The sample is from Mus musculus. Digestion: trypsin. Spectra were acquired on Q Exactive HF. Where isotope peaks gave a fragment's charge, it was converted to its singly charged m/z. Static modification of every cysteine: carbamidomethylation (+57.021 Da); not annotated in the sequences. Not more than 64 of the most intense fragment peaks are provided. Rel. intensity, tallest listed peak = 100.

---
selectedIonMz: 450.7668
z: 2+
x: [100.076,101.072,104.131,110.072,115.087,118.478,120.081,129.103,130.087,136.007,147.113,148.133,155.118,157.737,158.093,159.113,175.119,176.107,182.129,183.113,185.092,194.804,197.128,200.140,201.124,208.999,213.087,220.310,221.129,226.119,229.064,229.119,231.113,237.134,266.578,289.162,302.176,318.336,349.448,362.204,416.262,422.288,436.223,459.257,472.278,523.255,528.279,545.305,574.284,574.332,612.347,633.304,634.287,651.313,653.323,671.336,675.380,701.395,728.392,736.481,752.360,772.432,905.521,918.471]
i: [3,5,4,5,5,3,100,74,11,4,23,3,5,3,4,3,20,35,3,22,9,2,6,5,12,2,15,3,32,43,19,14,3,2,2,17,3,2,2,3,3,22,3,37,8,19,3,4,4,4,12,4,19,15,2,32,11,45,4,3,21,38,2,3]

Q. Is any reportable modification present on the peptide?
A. Modifications to report: none.

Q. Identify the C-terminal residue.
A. The residue is arginine (R).

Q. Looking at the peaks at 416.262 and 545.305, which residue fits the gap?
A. Observed 129.043, residue mass 129.043, matched to glutamate (E).

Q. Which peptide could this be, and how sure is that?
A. KAGVEQLR - 95%

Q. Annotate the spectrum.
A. 175.119: y1 +R, 416.262: y3 +QL, 545.305: y4 +E, 701.395: y6 +GV, 772.432: y7 +A, 200.140: b2 +KA, 158.093: y1-NH3, 528.279: y4-NH3, 182.129: b2-H2O, 183.113: b2-NH3, 101.072: imm. Q

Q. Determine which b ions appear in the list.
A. b2.

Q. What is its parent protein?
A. Phosphatidylglycerophosphatase and protein-tyrosine phosphatase 1 (Ptpmt1, Q66GT5), residues 89 to 96.

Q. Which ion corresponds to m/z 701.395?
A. Identity of m/z 701.395: y6 - the last 6 residues (GVEQLR), charge 1+.